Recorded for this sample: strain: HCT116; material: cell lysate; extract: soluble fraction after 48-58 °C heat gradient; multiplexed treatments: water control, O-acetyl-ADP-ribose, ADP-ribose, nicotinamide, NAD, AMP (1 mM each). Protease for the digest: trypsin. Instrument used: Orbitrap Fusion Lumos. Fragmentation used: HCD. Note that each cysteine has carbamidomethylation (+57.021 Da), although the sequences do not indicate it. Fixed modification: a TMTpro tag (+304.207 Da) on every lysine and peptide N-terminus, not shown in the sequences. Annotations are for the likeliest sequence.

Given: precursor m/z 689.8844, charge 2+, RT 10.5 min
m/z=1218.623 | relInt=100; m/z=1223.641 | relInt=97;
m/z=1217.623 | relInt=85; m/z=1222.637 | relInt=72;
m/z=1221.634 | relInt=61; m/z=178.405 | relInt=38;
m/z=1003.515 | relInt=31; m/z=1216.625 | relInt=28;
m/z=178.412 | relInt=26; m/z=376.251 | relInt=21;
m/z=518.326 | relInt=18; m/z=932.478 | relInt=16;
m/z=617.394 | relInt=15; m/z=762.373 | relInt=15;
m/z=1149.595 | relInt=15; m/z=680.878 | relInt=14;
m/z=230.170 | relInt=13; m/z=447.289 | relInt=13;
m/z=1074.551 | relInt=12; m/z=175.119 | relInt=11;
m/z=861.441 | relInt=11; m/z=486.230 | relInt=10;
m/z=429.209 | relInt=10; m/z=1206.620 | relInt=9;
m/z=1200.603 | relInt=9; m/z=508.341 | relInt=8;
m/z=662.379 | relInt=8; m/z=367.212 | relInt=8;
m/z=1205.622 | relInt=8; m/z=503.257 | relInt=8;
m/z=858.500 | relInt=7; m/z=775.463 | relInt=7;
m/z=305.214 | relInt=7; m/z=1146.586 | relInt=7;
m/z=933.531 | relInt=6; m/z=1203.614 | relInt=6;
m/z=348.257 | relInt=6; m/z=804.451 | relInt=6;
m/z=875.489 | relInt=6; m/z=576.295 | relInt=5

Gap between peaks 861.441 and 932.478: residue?
Difference 71.037, in line with alanine (A) (residue mass 71.037).

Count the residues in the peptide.
It contains 12 residues.

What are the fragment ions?
175.119 [y1], 305.214 [cleaved tag], 348.257 [a1], 376.251 [b1], 429.209 [y4-NH3], 447.289 [b2], 486.230 [y5-NH3], 503.257 [y5], 518.326 [b3], 617.394 [b4], 680.878 [precursor-H2O²⁺], 762.373 [y8], 775.463 [b6], 858.500 [b7-H2O], 861.441 [y9], 932.478 [y10], 933.531 [b8], 1003.515 [y11]

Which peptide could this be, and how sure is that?
- AAAVASTGPSSR | 99%

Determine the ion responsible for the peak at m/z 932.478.
The annotation at m/z 932.478 is y10, which stands for the last 10 residues (AVASTGPSSR), charge 1+.

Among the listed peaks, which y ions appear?
y1, y5, y8, y9, y10 and y11.

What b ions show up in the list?
b1, b2, b3, b4, b6 and b8.